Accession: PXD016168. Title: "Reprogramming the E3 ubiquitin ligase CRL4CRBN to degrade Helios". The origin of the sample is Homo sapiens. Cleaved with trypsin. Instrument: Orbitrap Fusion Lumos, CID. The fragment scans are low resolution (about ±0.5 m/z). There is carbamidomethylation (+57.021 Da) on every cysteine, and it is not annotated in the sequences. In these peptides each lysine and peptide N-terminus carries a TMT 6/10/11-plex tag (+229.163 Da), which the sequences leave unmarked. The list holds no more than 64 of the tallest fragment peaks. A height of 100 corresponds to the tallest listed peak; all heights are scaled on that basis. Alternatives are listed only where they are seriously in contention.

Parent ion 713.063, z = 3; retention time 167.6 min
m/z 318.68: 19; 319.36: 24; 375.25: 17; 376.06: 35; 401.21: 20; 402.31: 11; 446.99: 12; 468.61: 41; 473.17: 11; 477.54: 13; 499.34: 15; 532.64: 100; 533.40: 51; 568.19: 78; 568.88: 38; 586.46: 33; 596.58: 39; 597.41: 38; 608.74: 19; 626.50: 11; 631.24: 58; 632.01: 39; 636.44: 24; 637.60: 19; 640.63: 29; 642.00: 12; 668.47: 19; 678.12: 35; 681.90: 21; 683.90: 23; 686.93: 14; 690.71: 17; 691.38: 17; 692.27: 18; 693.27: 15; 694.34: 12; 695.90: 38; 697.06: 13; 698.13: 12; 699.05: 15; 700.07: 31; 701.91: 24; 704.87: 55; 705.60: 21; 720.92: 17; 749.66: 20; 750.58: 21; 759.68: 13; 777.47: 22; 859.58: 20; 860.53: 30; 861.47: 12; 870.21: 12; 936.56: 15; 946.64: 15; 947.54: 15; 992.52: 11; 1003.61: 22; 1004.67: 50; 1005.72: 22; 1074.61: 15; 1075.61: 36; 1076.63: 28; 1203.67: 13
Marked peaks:
| m/z | ion |
|---|---|
| 401.21 | y3+ +PER |
| 859.58 | y7+ |
| 946.64 | y8+ +S |
| 1003.61 | y9+ +G |
| 1074.61 | y10+ +A |
| 499.34 | b3+ +GLV |
| 636.44 | b4+ +H |
| 318.68 | b4++ |
| 749.66 | b5+ +I |
| 375.25 | b5++ |
| 468.61 | b6++ +W |
| 532.64 | b7++ +Q |
| 568.19 | b8++ +A |
| 596.58 | b9++ +G |
Best match: GLVHIWQAGSFPITPER
Conf.: very strong
Molecular formula: C97[13C]4H154N25[15N]O25; Intensity explained: 28%; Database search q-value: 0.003; From protein: Alsin (ALS2, Q96Q42); Position in protein: 18-34; Observed mass: 2136.167 Da; Stretches of unproven order: G1-V3, F11-T14, P15-R17